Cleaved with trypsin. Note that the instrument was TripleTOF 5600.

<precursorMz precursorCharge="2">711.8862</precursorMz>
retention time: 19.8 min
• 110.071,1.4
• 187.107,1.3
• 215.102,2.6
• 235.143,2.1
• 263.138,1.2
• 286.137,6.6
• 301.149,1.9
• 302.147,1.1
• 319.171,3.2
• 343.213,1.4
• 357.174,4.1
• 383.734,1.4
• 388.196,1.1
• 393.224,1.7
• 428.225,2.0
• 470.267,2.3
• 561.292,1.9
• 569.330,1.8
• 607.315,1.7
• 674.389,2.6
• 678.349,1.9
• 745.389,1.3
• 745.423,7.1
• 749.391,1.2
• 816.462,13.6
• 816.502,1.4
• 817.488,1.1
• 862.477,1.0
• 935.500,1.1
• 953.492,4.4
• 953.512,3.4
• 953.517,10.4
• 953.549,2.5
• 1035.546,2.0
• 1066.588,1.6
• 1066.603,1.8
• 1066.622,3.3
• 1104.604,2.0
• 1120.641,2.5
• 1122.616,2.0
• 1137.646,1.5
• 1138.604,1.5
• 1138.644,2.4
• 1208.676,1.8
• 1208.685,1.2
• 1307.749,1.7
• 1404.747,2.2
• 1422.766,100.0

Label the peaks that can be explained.
y3 (319.171), y5 (561.292), y6 (674.389), y7 (745.423), y8 (816.462), y9 (953.517), y10 (1066.603), y11 (1137.646), y11(2+) (569.330), y12 (1208.676), y13 (1307.749), b2 (215.102), b3 (286.137), b4 (357.174), b5 (470.267), b6 (607.315), b7 (678.349), b8 (749.391), b9 (862.477), b11 (1104.604), y3-NH3 (302.147), y9-H2O (935.500), y11-NH3 (1120.641), a2 (187.107), precursor (1422.766), AALH internal (393.224), Imm-H (110.071)

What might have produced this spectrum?
- DVAALHAALLESGR (prob. 99%)